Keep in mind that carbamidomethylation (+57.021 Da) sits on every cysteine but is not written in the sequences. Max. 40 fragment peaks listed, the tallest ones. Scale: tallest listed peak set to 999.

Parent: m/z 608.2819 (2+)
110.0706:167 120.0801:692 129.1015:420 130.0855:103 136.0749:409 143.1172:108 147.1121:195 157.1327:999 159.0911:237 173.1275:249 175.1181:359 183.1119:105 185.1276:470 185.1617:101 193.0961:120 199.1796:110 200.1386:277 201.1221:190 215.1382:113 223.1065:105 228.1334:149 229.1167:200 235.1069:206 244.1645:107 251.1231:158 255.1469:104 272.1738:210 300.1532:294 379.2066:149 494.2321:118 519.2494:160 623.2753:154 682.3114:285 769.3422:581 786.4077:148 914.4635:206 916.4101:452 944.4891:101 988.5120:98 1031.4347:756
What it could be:
#1 ALDFSYEQSR - confident, 99%
Calculated monoisotopic mass: 1214.5568 Da | Mass error: -6.2 ppm | Intensity explained: 60% | Bond coverage: 6 of 9 | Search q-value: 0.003 | Precursor neutral mass: 1214.549 Da | Termini: one end was not made by the enzyme
Ion assignments: 120.08 (imm F) | 136.07 (imm Y) | 157.13 (a2) | 175.12 (y1) | 185.13 (b2) | 201.12 (int(LD-CO)) | 229.12 (int(LD)) | 235.11 (int(FS)) | 300.15 (b3) | 519.25 (y4) | 682.31 (y5) | 769.34 (y6) | 916.41 (y7) | 1031.43 (y8)

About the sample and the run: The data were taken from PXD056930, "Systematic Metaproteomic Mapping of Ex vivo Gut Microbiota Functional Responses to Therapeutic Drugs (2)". Sample details: organism: human gut metagenome; material: feces (ex vivo cultured gut microbiota). The enzyme used for digestion was trypsin. MS2 spectra: HCD, acquired on Orbitrap Exploris 480.